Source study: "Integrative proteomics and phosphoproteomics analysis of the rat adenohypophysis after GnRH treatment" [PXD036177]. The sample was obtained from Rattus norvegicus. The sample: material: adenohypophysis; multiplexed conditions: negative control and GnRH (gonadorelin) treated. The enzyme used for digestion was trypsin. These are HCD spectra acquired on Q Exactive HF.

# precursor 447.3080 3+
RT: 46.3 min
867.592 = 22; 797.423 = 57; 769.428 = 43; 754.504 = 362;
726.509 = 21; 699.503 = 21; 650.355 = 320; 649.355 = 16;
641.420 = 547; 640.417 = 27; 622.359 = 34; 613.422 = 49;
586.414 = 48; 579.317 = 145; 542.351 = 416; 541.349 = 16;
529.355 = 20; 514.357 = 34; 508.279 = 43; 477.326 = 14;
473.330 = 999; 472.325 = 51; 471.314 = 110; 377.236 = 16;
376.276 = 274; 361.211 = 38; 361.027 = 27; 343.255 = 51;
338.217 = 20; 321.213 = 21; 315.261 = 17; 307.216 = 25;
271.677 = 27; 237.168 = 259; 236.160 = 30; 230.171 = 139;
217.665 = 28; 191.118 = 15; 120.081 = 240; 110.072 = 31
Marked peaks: 376.276: y1 +K[+229.1629] | 473.330: y2 +P | 237.168: y2 2+ | 586.414: y3 +L | 471.314: b2 +[+229.1629]-QL | 542.351: b3 +A | 754.504: b5 +IV | 867.592: b6 +L | 514.357: a3 | 726.509: a5 | 230.171: whole tag
ID: [+229.1629]-QLAIVLPK[+229.1629] [toss-up]; alternatively [+229.1629]-QLAILVPK[+229.1629] [long shot]
The order of two neighbouring residues is in doubt.
Measured neutral mass: 1338.902 Da